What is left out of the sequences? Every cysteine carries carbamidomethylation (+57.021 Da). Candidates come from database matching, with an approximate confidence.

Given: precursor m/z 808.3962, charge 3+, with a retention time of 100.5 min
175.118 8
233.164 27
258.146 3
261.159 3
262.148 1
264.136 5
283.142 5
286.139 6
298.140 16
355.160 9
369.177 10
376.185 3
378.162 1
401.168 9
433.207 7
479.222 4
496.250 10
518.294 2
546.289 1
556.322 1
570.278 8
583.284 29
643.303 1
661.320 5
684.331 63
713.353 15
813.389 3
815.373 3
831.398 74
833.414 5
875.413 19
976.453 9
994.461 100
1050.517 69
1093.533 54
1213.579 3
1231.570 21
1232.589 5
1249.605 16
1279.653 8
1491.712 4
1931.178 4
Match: FLDGLDVDPTTGVVYFTSFSSR 99%
Modified residues: none
Elemental formula: C111H163N25O36
Bond coverage: 16 of 21
Residues whose order the peaks leave open: F1-L2, V7-D8, P9-T11, F19-S20
Ions assigned: y1 = 175.118, a2 = 233.164, int(TGV) = 258.146, b2 = 261.159, y2 = 262.148, y5-H2O^2 = 283.142, int(LDG) = 286.139, b3 = 376.185, int(DGLD) = 401.168, b4 = 433.207, y4-NH3 = 479.222, y4 = 496.250, a5 = 518.294, b5 = 546.289, y5 = 583.284, b6-H2O = 643.303, b6 = 661.320, y6 = 684.331, y7-H2O = 813.389, y7 = 831.398, b8 = 875.413, y8-H2O = 976.453, y8 = 994.461, y9 = 1093.533, b12-H2O = 1213.579, b12 = 1231.570, y11-NH3 = 1232.589, y11 = 1249.605

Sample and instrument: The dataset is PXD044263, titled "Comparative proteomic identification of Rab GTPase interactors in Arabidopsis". Material from Arabidopsis thaliana was analysed. The study sought candidate interactors of post-Golgi Rab GTPases in Arabidopsis roots. GFP-tagged RAB-A5c, RAB-A2a and RAB-G3f were pulled down with anti-GFP beads from crosslinked microsomes, with untagged wild-type Col-0 plants as control, about three replicates per line. Interactor lists were ranked by comparing the proteomes. Proteins were digested with trypsin. The data come from Q Exactive.